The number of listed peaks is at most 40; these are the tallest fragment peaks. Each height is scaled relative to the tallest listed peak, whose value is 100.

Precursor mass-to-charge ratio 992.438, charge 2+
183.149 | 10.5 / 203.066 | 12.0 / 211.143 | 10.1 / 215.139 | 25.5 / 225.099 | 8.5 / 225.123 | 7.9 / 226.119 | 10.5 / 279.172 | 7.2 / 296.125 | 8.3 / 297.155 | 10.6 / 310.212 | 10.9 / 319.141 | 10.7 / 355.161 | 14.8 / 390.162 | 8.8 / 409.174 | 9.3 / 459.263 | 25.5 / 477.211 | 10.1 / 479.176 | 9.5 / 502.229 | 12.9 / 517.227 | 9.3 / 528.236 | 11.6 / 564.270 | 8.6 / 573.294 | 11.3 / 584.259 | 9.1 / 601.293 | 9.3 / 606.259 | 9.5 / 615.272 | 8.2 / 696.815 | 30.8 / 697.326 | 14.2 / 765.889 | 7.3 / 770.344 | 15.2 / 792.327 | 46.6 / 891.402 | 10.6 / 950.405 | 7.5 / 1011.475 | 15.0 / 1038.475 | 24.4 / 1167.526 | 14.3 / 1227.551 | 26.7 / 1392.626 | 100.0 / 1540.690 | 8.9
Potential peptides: {"ELSDFPQEFVWEASHY": "99%"}
Modifications: none
Monoisotopic mass: 1982.8687 Da
Protein: DNA-directed RNA polymerase, mitochondrial (POLRMT, O00411)
Taxon: Homo sapiens
Measured neutral mass: 1982.861 Da
Order not fixed by the main ion series: E1-D4, P6-Q7, A13-S14, H15-Y16
Labelled peaks:
183.149 | 10.5 "?" / 203.066 | 12.0 "int SD" / 211.143 | 10.1 "?" / 215.139 | 25.5 "a2" / 225.099 | 8.5 "int SH" / 225.123 | 7.9 "b2-H2O" / 226.119 | 10.5 "int PQ" / 279.172 | 7.2 "?" / 296.125 | 8.3 "?" / 297.155 | 10.6 "?" / 310.212 | 10.9 "?" / 319.141 | 10.7 "y2" / 355.161 | 14.8 "int PQE" / 390.162 | 8.8 "?" / 409.174 | 9.3 "?" / 459.263 | 25.5 "?" / 477.211 | 10.1 "y4" / 479.176 | 9.5 "?" / 502.229 | 12.9 "int FPQE" / 517.227 | 9.3 "?" / 528.236 | 11.6 "?" / 564.270 | 8.6 "?" / 573.294 | 11.3 "?" / 584.259 | 9.1 "y9++" / 601.293 | 9.3 "?" / 606.259 | 9.5 "y5" / 615.272 | 8.2 "?" / 696.815 | 30.8 "y11++" / 697.326 | 14.2 "?" / 765.889 | 7.3 "?" / 770.344 | 15.2 "y12++" / 792.327 | 46.6 "y6" / 891.402 | 10.6 "y7" / 950.405 | 7.5 "?" / 1011.475 | 15.0 "?" / 1038.475 | 24.4 "y8" / 1167.526 | 14.3 "y9" / 1227.551 | 26.7 "?" / 1392.626 | 100.0 "y11" / 1540.690 | 8.9 "?"

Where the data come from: Species of origin: Homo sapiens. Sample conditions: run type: fraction series; strain: Hep3B; material: cells; health: hepatocellular carcinoma; method: Q Exactive, data-dependent LC-MS/MS; fraction: fraction 3. Dissociation method: HCD.